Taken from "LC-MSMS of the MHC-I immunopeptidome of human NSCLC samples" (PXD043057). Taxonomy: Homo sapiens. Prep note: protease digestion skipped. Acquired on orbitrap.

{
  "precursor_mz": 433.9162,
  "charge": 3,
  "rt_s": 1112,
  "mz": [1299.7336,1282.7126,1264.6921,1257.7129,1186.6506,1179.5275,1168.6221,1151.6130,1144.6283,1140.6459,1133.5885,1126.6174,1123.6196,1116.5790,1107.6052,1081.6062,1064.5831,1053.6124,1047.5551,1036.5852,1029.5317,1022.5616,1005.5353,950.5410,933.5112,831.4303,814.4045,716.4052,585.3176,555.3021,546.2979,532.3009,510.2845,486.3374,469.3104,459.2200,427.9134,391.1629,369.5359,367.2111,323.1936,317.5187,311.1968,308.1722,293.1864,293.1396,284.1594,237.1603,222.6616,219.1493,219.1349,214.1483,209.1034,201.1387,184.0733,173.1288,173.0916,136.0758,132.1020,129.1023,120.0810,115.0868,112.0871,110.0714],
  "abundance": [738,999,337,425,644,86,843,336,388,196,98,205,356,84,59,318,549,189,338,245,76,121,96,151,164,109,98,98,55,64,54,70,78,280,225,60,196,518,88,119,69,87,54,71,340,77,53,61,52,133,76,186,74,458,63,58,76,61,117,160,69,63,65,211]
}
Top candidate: RRRDRINNSL (fairly confident)
Modified residues: none; Chemical formula: C51H94N24O16; Mass error: -0.9 ppm; Matched intensity: 28%; Cleavages seen: 4 of 9; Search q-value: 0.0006; Precursor neutral mass: 1298.727 Da; Order not shown by the fragments: R5-N8
Fragment matches: 132.1020 -> y1+ +L, 219.1349 -> y2+ +S, 716.4052 -> y6+, 831.4303 -> y7+ +D, 469.3104 -> b3+ +RRR, 1081.6062 -> b8+, 814.4045 -> y7-NH3+, 1126.6174 -> y9-NH3+, 284.1594 -> b4-NH3++, 950.5410 -> b7-NH3+, 1064.5831 -> b8-NH3+, 532.3009 -> b8-H2O++, 1151.6130 -> b9-NH3+, 1053.6124 -> a8+, 427.9134 -> precursor-H2O+++, 1299.7336 -> precursor+, 112.0871 -> Imm-R-NH3